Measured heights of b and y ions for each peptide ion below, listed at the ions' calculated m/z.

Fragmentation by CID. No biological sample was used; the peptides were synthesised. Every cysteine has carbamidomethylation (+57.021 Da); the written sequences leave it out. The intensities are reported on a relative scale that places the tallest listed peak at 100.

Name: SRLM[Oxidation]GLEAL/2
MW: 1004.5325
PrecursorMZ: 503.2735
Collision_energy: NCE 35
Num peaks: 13
203.139 13 y2
244.140 3 b2
332.182 7 y3
337.686 3 b6(2+)
357.224 5 b3
402.208 4 b7(2+)
437.726 100 b8(2+)
445.266 2 y4
459.758 2 y8(2+)
674.365 22 b6
762.407 3 y7
803.408 32 b7
874.445 27 b8

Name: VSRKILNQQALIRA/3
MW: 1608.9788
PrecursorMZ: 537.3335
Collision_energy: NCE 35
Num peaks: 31
187.108 2 b2
246.156 12 y2
292.698 3 b5(2+)
336.214 2 y6(2+)
343.209 6 b3
349.240 12 b6(2+)
359.240 31 y3
400.243 4 y7(2+)
406.261 16 b7(2+)
457.264 10 y8(2+)
470.290 23 b8(2+)
471.304 24 b4
472.324 83 y4
513.806 64 y9(2+)
543.361 100 y5
569.838 9 b10(2+)
570.348 6 y10(2+)
584.388 15 b5
626.380 17 b11(2+)
634.396 4 y11(2+)
671.420 79 y6
682.922 9 b12(2+)
697.472 34 b6
712.446 11 y12(2+)
755.962 6 y13(2+)
760.973 13 b13(2+)
799.478 22 y7
811.515 20 b7
913.521 7 y8
939.573 4 b8
1026.605 1 y9

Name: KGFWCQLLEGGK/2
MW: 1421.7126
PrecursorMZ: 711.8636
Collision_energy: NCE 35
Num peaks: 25
204.134 2 y2
261.156 38 y3
333.192 6 b3
390.198 29 y4
503.282 32 y5
519.271 16 b4
545.771 4 y9(2+)
581.789 3 b9(2+)
610.300 2 b10(2+)
616.366 24 y6
619.305 3 y10(2+)
638.811 1 b11(2+)
647.816 5 y11(2+)
679.302 20 b5
744.425 15 y7
807.361 8 b6
904.456 75 y8
920.445 32 b7
1033.529 52 b8
1090.535 45 y9
1162.571 74 b9
1219.593 17 b10
1237.603 20 y10
1276.614 20 b11
1294.625 100 y11

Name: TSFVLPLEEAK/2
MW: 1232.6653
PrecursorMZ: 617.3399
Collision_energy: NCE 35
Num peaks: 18
189.087 4 b2
336.155 15 b3
347.193 1 y3
400.232 1 y7(2+)
435.224 29 b4
476.235 2 y4
523.300 36 y9(2+)
548.308 43 b5
566.816 1 y10(2+)
589.319 2 y5
686.372 100 y6
758.445 1 b7
799.456 79 y7
887.487 2 b8
898.524 34 y8
1016.530 3 b9
1045.593 22 y9
1087.567 3 b10

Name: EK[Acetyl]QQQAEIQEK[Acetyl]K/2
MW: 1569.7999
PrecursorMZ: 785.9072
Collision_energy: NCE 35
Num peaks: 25
300.155 6 b2
317.218 19 y2
428.214 24 b3
446.261 34 y3
556.273 19 b4
563.280 4 b9(2+)
572.304 2 y9(2+)
574.320 100 y4
627.802 19 b10(2+)
636.333 19 y10(2+)
684.331 9 b5
687.404 63 y5
712.854 1 b11(2+)
721.386 4 y11(2+)
755.368 12 b6
816.446 68 y6
884.411 11 b7
887.483 80 y7
997.495 33 b8
1015.542 44 y8
1125.553 18 b9
1143.600 39 y9
1254.596 13 b10
1271.659 26 y10
1424.702 12 b11

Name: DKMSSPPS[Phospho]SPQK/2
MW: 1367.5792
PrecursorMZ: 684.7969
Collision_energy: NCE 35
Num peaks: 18
244.129 7 b2
372.224 17 y3
375.170 13 b3
462.202 12 b4
497.716 2 y9(2+)
549.234 40 b5
563.236 4 y10(2+)
611.744 3 b11(2+)
627.283 100 y11(2+)
646.286 8 b6
723.307 9 y6
743.339 1 b7
820.360 91 y7
907.392 16 y8
994.424 22 y9
997.370 4 b9
1125.465 18 y10
1222.481 4 b11

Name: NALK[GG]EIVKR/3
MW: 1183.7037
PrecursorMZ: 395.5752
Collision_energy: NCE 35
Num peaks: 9
186.087 7 b2
258.187 4 y4(2+)
299.171 4 b3
322.708 3 y5(2+)
402.282 1 y3
443.777 34 y6(2+)
500.319 100 y7(2+)
535.838 18 y8(2+)
541.309 10 b4

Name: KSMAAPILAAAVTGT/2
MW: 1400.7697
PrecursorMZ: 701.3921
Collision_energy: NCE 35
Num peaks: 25
216.134 1 b2
278.135 11 y3
347.175 2 b3
377.203 9 y4
418.212 9 b4
442.257 4 b9(2+)
448.240 7 y5
477.776 14 b10(2+)
489.249 44 b5
513.294 50 b11(2+)
519.277 12 y6
562.828 64 b12(2+)
590.314 23 y7
613.352 100 b13(2+)
641.863 55 b14(2+)
812.470 27 b8
883.507 29 b9
913.535 37 y10
954.544 25 b10
984.572 9 y11
1025.581 30 b11
1055.609 6 y12
1124.650 67 b12
1186.650 2 y13
1225.697 6 b13

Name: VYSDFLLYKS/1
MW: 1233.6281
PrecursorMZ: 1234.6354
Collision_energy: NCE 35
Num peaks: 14
350.171 1 b3
397.208 2 y3
465.198 7 b4
510.292 14 y4
612.266 7 b5
623.376 8 y5
725.350 34 b6
770.445 31 y6
838.435 100 b7
885.472 9 y7
972.504 16 y8
1001.498 85 b8
1129.593 20 b9
1135.567 3 y9

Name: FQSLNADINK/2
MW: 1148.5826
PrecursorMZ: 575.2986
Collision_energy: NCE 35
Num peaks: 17
261.156 4 y2
276.134 30 b2
363.166 4 b3
374.240 5 y3
476.250 2 b4
489.267 7 y4
501.764 5 y9(2+)
560.304 7 y5
590.293 1 b5
661.330 2 b6
674.347 16 y6
776.357 4 b7
787.431 13 y7
874.463 100 y8
889.441 2 b8
1002.521 1 y9
1003.484 3 b9

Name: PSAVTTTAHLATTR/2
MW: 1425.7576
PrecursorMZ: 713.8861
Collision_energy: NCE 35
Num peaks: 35
256.129 12 b3
276.167 4 y2
355.198 14 b4
377.214 11 y3
385.219 2 y7(2+)
433.722 16 b9(2+)
435.743 5 y8(2+)
448.251 19 y4
456.245 6 b5
486.267 5 y9(2+)
490.264 1 b10(2+)
525.783 4 b11(2+)
536.791 13 y10(2+)
557.293 10 b6
561.336 18 y5
576.306 6 b12(2+)
586.325 20 y11(2+)
621.844 100 y12(2+)
626.830 5 b13(2+)
658.341 8 b7
665.360 25 y13(2+)
698.394 49 y6
729.378 4 b8
769.432 30 y7
866.437 12 b9
870.479 31 y8
971.527 36 y9
979.521 16 b10
1050.558 8 b11
1072.575 65 y10
1151.605 4 b12
1171.643 10 y11
1242.680 5 y12
1252.653 2 b13
1329.712 1 y13

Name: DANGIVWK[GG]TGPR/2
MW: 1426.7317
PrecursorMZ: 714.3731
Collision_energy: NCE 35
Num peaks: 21
272.172 7 y2
301.114 1 b3
329.193 17 y3
358.136 15 b4
430.241 32 y4
471.220 14 b5
479.267 2 y7(2+)
535.809 3 y8(2+)
564.320 7 y9(2+)
570.288 11 b6
621.341 16 y10(2+)
656.860 6 y11(2+)
672.379 33 y5
756.367 7 b7
858.458 84 y6
957.526 100 y7
998.505 11 b8
1070.611 6 y8
1099.553 8 b9
1127.632 7 y9
1156.575 5 b10